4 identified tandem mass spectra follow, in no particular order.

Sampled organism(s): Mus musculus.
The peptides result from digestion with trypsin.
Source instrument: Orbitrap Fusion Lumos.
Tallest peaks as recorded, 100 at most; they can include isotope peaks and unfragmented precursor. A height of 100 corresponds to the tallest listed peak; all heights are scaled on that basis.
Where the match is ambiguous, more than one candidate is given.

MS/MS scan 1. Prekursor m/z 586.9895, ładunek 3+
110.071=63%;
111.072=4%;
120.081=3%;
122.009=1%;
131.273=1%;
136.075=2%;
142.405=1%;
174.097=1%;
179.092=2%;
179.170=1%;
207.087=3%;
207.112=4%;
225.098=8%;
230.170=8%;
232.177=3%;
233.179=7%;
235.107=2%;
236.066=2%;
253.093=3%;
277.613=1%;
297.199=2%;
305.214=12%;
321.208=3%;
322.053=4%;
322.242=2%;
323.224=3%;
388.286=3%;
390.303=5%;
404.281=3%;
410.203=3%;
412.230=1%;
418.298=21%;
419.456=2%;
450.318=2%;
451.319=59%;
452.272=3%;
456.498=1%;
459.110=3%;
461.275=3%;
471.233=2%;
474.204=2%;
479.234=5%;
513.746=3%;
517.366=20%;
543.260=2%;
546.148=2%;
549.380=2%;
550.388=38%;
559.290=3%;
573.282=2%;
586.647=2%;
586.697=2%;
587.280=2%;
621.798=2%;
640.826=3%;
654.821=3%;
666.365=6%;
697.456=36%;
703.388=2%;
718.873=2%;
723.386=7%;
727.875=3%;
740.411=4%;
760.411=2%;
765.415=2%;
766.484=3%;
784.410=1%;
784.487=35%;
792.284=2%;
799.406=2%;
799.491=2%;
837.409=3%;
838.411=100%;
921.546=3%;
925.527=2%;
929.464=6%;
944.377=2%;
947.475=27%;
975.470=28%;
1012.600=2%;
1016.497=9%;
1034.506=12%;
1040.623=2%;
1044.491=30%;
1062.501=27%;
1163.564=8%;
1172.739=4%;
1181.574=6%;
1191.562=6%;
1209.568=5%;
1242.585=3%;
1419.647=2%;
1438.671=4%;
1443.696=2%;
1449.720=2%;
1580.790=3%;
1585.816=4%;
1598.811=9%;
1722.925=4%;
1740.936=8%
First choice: [+304.2071]-LVC[+45.9877]GDHSFVK[+304.2071]
Reliability: 90%
Precursor neutral mass: 1757.947 Da
Peak identities: 451.32: y1 | 550.39: y2 | 697.46: y3 | 784.49: y4 | 921.55: y5 | 461.28: y5(2+) | 1242.59: y8 | 621.80: y8(2+) | 418.30: b1 | 517.37: b2 | 666.37: b3 | 723.39: b4 | 838.41: b5 | 975.47: b6 | 1062.50: b7 | 1209.57: b8 | 654.82: b9(2+) | 766.48: y4-H2O | 452.27: y5-H2O(2+) | 479.23: b6-H2O(2+) | 1044.49: b7-H2O | 1191.56: b8-H2O | 390.30: a1 | 947.48: a6 | 1034.51: a7 | 1181.57: a8 | 207.09: int(HS-H2O) | 207.11: int(SF-CO) | 225.10: int(HS) | 235.11: int(SF) | 253.09: int(DH) | 322.05: int(C[+45.9877]GD) | 459.11: int(C[+45.9877]GDH) | 471.23: int(HSFV) | 110.07: imm. H | 120.08: imm. F | 305.21: tag ion

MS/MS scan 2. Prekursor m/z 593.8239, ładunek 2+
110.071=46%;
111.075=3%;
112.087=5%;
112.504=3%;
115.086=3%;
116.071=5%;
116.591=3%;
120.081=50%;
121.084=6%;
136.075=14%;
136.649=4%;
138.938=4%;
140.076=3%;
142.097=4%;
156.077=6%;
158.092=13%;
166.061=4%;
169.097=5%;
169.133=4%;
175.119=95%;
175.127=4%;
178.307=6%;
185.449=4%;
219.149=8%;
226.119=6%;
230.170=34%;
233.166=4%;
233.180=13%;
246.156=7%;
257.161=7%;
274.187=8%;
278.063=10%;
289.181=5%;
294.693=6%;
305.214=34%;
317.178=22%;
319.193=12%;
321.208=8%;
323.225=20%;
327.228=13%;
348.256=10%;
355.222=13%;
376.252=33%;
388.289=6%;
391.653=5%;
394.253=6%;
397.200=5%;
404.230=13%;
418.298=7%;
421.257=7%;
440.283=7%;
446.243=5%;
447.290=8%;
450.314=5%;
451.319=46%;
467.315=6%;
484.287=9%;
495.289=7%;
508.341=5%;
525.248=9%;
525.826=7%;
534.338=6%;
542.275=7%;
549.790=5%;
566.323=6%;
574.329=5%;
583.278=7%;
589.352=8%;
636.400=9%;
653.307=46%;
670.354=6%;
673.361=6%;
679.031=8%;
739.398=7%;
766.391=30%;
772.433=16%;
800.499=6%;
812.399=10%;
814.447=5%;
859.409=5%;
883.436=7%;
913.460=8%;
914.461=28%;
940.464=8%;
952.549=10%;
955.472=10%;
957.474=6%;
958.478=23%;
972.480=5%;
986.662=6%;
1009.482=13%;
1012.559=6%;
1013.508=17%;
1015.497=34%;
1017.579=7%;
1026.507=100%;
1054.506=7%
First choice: [+304.2071]-AC[+45.9877]QIFVR
Reliability: 90%
Precursor neutral mass: 1185.633 Da
Peak identities: 175.12: y1 | 274.19: y2 | 421.26: y3 | 534.34: y4 | 376.25: b1 | 525.25: b2 | 653.31: b3 | 766.39: b4 | 913.46: b5 | 158.09: y1-NH3 | 257.16: y2-NH3 | 404.23: y3-NH3 | 348.26: a1 | 112.09: imm. R-NH3 | 120.08: imm. F | 305.21: tag ion | 121.08: imm. F M+1

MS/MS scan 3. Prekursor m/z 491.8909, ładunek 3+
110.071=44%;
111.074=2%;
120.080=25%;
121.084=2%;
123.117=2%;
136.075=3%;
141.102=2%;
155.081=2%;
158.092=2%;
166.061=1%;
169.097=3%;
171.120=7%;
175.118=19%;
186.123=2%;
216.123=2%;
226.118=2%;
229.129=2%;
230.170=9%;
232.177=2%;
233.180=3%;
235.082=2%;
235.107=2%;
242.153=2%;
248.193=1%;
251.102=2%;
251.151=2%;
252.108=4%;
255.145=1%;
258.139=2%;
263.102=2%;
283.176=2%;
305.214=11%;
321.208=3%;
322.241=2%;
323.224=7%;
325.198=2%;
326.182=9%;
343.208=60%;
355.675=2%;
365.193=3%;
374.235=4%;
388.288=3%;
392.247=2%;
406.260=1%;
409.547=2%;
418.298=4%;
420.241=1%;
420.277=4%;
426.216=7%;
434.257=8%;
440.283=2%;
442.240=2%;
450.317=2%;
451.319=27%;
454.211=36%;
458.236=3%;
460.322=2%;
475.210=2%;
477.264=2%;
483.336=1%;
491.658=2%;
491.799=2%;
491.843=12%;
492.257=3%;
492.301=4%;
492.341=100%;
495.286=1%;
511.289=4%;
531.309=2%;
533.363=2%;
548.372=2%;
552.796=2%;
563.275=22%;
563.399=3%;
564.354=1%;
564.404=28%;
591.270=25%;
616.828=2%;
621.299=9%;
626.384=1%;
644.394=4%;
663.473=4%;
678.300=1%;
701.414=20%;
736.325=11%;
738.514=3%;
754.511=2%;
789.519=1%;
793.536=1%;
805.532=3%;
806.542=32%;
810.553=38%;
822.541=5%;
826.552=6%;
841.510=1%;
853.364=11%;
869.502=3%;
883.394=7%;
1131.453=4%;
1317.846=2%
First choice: [+304.2071]-C[+45.9877]HFDYDPAR
Reliability: 90%
Precursor neutral mass: 1472.651 Da
Peak identities: 175.12: y1 | 343.21: y3 | 458.24: y4 | 621.30: y5 | 736.33: y6 | 883.39: y7 | 454.21: b1 | 591.27: b2 | 853.36: b4 | 1131.45: b6 | 158.09: y1-NH3 | 229.13: y2-NH3 | 325.20: y3-H2O | 326.18: y3-NH3 | 426.22: a1 | 563.28: a2 | 141.10: int(PA-CO) | 169.10: int(PA) | 235.11: int(FD-CO) | 263.10: int(FD) | 110.07: imm. H | 120.08: imm. F | 136.08: imm. Y | 305.21: tag ion | 111.07: imm. H M+1 | 121.08: imm. F M+1

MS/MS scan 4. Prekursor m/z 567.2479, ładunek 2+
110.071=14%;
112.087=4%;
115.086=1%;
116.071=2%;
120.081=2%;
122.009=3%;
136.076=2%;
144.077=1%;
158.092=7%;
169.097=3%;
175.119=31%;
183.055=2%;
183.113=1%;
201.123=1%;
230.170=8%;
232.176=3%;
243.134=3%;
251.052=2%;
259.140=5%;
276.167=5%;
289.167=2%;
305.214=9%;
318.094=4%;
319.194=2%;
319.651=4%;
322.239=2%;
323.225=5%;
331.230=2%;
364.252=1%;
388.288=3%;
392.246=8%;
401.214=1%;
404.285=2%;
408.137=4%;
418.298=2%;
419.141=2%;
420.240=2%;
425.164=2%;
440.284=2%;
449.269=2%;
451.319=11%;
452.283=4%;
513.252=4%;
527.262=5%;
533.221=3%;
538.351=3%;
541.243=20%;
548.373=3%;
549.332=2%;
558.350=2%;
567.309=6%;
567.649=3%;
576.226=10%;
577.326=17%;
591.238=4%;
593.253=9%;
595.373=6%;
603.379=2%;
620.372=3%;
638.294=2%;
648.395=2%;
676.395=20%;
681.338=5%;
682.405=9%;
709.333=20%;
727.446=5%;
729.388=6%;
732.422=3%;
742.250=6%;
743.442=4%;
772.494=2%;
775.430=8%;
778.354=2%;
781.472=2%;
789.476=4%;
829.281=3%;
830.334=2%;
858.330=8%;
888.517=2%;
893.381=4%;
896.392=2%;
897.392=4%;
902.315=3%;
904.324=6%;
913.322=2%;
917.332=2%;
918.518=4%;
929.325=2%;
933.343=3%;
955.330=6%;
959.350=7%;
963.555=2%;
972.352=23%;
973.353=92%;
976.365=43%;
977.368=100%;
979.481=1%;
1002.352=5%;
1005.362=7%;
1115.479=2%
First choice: [+304.2071]-SC[+45.9877]PAC[+45.9877]TR
Reliability: 90%
Precursor neutral mass: 1132.481 Da
Peak identities: 175.12: y1 | 276.17: y2 | 425.16: y3 | 593.25: y5 | 742.25: y6 | 392.25: b1 | 541.24: b2 | 638.29: b3 | 709.33: b4 | 858.33: b5 | 158.09: y1-NH3 | 259.14: y2-NH3 | 408.14: y3-NH3 | 576.23: y5-NH3 | 364.25: a1 | 513.25: a2 | 681.34: a4 | 830.33: a5 | 318.09: int(C[+45.9877]PA) | 419.14: int(PAC[+45.9877]T) | 112.09: imm. R-NH3 | 305.21: tag ion